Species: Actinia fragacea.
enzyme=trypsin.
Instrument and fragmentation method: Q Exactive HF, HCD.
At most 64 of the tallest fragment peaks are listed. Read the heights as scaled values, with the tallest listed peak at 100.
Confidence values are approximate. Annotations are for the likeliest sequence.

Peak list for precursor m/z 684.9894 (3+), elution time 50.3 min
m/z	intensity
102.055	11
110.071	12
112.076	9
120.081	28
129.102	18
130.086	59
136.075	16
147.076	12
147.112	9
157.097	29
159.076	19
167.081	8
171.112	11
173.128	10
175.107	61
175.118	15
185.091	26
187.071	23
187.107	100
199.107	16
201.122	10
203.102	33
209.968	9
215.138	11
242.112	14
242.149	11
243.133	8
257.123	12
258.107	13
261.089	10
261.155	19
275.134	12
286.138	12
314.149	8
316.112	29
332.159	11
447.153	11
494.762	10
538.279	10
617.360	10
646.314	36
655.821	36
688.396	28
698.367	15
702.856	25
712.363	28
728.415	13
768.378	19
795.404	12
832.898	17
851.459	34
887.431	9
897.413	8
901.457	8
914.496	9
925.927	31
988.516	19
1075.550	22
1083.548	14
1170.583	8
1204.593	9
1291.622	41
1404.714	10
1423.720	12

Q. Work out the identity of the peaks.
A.
175.12 y1 +R
617.36 y5
688.40 y6 +A
851.46 y7 +Y
988.52 y8 +H
494.76 y8 2+
1075.55 y9 +S
538.28 y9 2+
1204.59 y10 +E
1291.62 y11 +S
646.31 y11 2+
1404.71 y12 +I
702.86 y12 2+
768.38 y13 2+ +M
832.90 y14 2+ +E
897.41 y15 2+ +E
925.93 y16 2+ +G
203.10 b2 +TT
185.09 b2-H2O
242.11 b3-H2O
175.11 a2
159.08 TG internal
173.13 IS-CO internal
187.07 GE internal
201.12 IS internal
215.14 EL-CO internal
243.13 EL internal
261.09 EM internal
316.11 GEE internal
447.15 GEEM internal
102.06 immonium E
110.07 immonium H
136.08 immonium Y

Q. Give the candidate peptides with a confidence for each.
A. TTGEEMISESHYASELIR, probability 0.99

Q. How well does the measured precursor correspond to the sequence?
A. With a calculated m/z of 684.9896, the error comes to -0.3 ppm.

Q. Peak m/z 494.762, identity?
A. You are looking at y8 2+ at m/z 494.762, which corresponds to the last 8 residues (HYASELIR), charge 2+.

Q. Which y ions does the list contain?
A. y1, y5, y6, y7, y8, y9, y10, y11, y12, y13, y14, y15 and y16.

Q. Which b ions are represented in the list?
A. b2.